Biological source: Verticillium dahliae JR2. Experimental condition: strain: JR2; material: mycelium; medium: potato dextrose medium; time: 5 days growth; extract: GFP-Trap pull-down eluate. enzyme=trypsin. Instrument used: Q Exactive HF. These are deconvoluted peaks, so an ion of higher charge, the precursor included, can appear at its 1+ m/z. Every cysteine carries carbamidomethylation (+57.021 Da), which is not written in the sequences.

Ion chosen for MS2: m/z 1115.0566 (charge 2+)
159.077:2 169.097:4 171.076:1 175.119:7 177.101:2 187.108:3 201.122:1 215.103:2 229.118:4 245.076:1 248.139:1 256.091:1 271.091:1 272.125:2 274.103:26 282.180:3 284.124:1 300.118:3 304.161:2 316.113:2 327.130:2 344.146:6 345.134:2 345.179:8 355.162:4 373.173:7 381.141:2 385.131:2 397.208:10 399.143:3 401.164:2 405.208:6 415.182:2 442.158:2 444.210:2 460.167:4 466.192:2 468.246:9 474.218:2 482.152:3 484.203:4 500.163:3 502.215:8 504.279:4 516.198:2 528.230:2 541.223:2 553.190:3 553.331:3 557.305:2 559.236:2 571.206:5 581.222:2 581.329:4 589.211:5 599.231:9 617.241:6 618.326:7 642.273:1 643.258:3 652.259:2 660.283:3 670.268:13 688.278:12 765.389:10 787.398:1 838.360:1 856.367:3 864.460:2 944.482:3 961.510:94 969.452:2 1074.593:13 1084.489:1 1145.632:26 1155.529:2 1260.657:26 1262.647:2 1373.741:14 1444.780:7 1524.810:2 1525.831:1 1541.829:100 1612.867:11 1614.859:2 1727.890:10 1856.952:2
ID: TGDVEDAPALDALPVFNVTER
ID confidence: near certain, 99%
Formula: C97H153N25O35
Calculated mass: 2228.0961 Da
Precursor error: +1.1 ppm
Bond coverage: 19 of 20
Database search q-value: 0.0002
Precursor neutral mass: 2228.099 Da
Residues the ladder does not order: T1-G2
Explained peaks: 1541.829 (y14); 961.510 (y8); 274.103 (b3); 1145.632 (y10); 1260.657 (y11); 1373.741 (y12); 1074.593 (y9); 670.268 (b7-H2O); 688.278 (b7); 1612.867 (y15); 1727.890 (y16); 765.389 (y6); 397.208 (internal PALD); 468.246 (internal PALDA); 599.231 (b6-H2O); 502.215 (b5); 345.179 (a4); 618.326 (y5); 175.119 (y1); 1444.780 (y13); 373.173 (b4); 405.208 (y3); 344.146 (internal DVE); 617.241 (b6); 484.203 (b5-H2O); 355.162 (b4-H2O); 229.118 (internal VE); 504.279 (y4); 581.329 (internal PALDAL); 169.097 (internal AP); 187.108 (internal DV-CO); 660.283 (a7); 944.482 (y8-NH3); 282.180 (internal PAL); 856.367 (b9); 401.164 (internal GDVE); 272.125 (internal GDV); 215.103 (internal DV); 1856.952 (y17); 864.460 (y7); 969.452 (b10); 415.182 (internal VEDA); 159.077 (b2); 444.210 (internal NVTE); 474.218 (a5); 1524.810 (y14-NH3); 304.161 (y2); 557.305 (internal PVFNV); 316.113 (internal EDA); 256.091 (b3-H2O); 201.122 (internal VT); 284.124 (internal DAP); 838.360 (b9-H2O); 1084.489 (b11); 245.076 (internal ED)